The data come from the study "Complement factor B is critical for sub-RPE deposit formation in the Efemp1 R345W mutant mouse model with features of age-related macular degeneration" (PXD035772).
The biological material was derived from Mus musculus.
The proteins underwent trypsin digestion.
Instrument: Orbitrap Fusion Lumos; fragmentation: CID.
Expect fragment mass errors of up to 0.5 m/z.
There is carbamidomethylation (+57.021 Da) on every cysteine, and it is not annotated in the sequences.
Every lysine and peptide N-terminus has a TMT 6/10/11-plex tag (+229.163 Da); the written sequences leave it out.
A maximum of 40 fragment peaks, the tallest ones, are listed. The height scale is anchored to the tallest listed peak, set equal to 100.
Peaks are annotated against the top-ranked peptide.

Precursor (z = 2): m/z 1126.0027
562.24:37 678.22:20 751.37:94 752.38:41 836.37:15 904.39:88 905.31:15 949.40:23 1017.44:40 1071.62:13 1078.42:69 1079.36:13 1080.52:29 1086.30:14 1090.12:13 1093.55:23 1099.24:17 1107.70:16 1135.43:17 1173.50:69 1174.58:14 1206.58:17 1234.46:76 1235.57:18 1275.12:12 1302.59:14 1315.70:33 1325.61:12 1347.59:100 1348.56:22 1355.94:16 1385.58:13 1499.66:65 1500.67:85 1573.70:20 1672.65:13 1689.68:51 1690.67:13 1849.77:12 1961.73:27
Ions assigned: y5+ = 678.22, y7+ = 904.39, y8+ = 1017.44, y10+ = 1173.50, y11+ = 1302.59, y14+ = 1689.68, b3+ = 562.24, b5+ = 836.37, b6+ = 949.40, b7+ = 1078.42, b8+ = 1135.43, b9+ = 1234.46, b10+ = 1347.59, b12+ = 1573.70, b15+ = 1961.73, y14-NH3+ = 1672.65, y7+ M+1 = 905.31, b7+ M+1 = 1079.36, y10+ M+1 = 1174.58, b9+ M+1 = 1235.57, b10+ M+1 = 1348.56, y14+ M+1 = 1690.67
Proposed peptides:
* GCDCNLEGVLPEICDDR, confident, 99%
PTMs: only the fixed ones | Chemical formula: C87[13C]4H148N25[15N]O34S3 | Theoretical neutral mass: 2249.9918 Da | Precursor mass error: -0.4 ppm | Bond coverage: 9 of 16 | Protein match: Laminin subunit alpha-3 (Lama3, Q61789) | Protein positions: 487-503 | Species: Mus musculus | Observed mass: 2249.991 Da | Order not shown by the fragments: G1-D3, C4-N5, P11-E12, I13-D15, D16-R17